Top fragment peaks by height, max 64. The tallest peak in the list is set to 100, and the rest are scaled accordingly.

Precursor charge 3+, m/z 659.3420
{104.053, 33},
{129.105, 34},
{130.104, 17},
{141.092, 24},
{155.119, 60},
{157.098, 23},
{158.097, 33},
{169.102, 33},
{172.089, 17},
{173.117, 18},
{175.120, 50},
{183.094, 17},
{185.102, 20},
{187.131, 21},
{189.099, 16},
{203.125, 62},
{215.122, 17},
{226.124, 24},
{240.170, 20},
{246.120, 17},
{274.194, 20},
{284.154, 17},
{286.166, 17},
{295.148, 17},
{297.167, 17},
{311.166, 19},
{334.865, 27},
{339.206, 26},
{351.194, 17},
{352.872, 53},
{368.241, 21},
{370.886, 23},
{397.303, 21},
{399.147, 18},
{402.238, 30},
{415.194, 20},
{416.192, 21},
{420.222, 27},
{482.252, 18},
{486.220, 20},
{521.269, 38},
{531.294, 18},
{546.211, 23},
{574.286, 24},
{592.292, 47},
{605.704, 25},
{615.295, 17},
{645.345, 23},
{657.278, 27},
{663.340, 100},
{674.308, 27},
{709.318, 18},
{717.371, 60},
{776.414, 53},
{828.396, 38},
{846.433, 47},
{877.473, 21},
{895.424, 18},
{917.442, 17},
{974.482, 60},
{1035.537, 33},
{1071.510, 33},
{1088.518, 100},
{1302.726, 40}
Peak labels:
104.053	imm(M)
157.098	a2
175.120	y1
420.222	y4
521.269	y5
574.286	y6-H2O
592.292	b12-NH3²⁺
663.340	y7
674.308	b6
776.414	y8
877.473	y9
1035.537	y11
1302.726	y14
Peptide candidates:
#1 PSETMKPAVASTLAATSTGR (good)
Calculated monoisotopic mass: 1975.0044 Da; Precursor mass error: -0.1 ppm; Protein: Transcriptional regulator (Cgl2445, Q8NMW8); Protein positions: 2-21; Organism: Corynebacterium glutamicum; Observed mass: 1975.004 Da; Order not fixed by the main ion series: P1-K6, P7-V9, A10-S11, S17-G19

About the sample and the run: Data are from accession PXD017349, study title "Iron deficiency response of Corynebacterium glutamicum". The analysed material came from Corynebacterium glutamicum ATCC 13032. Sample details: strain: ATCC 13032; genotype: wild type; material: cells; medium: glucose minimal medium; time: late exponential phase; treatment: regular iron; dose: 36 µM iron. Enzyme used for proteolysis: trypsin. Analysis was carried out on TripleTOF 6600.